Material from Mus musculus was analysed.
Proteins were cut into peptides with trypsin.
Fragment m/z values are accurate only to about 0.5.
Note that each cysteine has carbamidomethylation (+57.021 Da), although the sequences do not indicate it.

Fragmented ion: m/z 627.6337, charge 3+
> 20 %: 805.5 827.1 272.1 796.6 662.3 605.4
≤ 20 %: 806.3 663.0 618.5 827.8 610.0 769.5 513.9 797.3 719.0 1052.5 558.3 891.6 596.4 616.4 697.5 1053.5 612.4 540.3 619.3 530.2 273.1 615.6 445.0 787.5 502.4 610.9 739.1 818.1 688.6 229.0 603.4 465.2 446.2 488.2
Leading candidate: VEDTISEDKFTQTDPR
Estimated probability: 0.99
Modifications: none | Chemical formula: C79H125N21O32 | Calculated mass: 1879.8800 Da | Error: -0.4 ppm | Protein match: Tip-associated protein (Nxf3, Q4ZGD9) | Residues: 537-552 | Species: Mus musculus
Annotated peaks:
b2 229.0
y2 272.1
y4 488.2
b5-H2O 540.3
b5 558.3
y10-H2O 2+ 610.0
y5 616.4
y11 2+ 662.3
b12 2+ 697.5
y12 2+ 719.0
b13-H2O 2+ 739.1
y13 2+ 769.5
b14-H2O 2+ 796.6
b14 2+ 805.5
y14-H2O 2+ 818.1
y14 2+ 827.1
y15 2+ 891.6